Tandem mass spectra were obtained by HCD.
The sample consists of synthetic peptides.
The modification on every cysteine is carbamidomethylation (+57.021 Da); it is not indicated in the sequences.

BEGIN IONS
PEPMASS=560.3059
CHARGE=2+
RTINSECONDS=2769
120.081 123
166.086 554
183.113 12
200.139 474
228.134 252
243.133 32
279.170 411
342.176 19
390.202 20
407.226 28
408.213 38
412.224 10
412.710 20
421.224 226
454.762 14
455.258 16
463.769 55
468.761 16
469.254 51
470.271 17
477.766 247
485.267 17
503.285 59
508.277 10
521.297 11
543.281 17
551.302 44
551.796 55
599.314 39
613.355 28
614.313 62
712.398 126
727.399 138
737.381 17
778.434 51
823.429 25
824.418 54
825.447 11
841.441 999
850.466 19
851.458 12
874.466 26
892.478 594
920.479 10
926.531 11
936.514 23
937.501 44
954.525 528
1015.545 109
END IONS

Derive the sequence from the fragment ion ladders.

The precursor ion at m/z 560.3059 carries charge 2+, so its neutral mass is 1118.597 Da.

y-ion series, C-terminus onward, starting at 19.018 (water plus a proton):
y1 166.086: +147.068 = F
y2 279.170: +113.084 = L/I
y3 408.213: +129.043 = E
y4 521.297: +113.084 = L/I
y6 778.434: +257.137 = a mass that would fit E + K, or R + T
y7 892.478: +114.044 = N
MH+ minus the last y ion: 227.13 = a mass that would fit A + R, or L/I + N, or Q + V

The b ions, taken from the N-terminus, build up from a proton (1.007):
b2 228.134: +227.127 = a mass that would fit A + R, or L/I + N, or Q + V
b3 342.176: +114.042 = N
b4 470.271: +128.095 = K
b5 599.314: +129.043 = E
b6 712.398: +113.084 = L/I
b7 841.441: +129.043 = E
b8 954.525: +113.084 = L/I
Mass difference, last b ion to MH+ minus H2O: 147.07 = F

Together the steps give [227.127 Da]NKELELF, with each open stretch written as its mass. Leu and Ile weigh the same, so both are written L.

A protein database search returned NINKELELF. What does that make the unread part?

NI accounts for the 227.127 gap (calc. 227.127).
The whole peptide comes to 1118.597 Da, against 1118.597 measured.

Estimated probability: 99%
Peaks accounted for:
| m/z | ion |
|---|---|
| 120.081 | imm F |
| 166.086 | y1 |
| 200.139 | a2 |
| 228.134 | b2 |
| 243.133 | internal-EL |
| 279.170 | y2 |
| 342.176 | b3 |
| 390.202 | y3-H2O |
| 408.213 | y3 |
| 412.224 | b7-H2O 2+ |
| 412.710 | b7-NH3 2+ |
| 421.224 | b7 2+ |
| 468.761 | b8-H2O 2+ |
| 469.254 | b8-NH3 2+ |
| 470.271 | b4 |
| 477.766 | b8 2+ |
| 503.285 | y8 2+ |
| 521.297 | y4 |
| 551.302 | precursor-H2O 2+ |
| 551.796 | precursor-NH3 2+ |
| 599.314 | b5 |
| 712.398 | b6 |
| 778.434 | y6 |
| 823.429 | b7-H2O |
| 824.418 | b7-NH3 |
| 841.441 | b7 |
| 874.466 | y7-H2O |
| 892.478 | y7 |
| 926.531 | a8 |
| 936.514 | b8-H2O |
| 937.501 | b8-NH3 |
| 954.525 | b8 |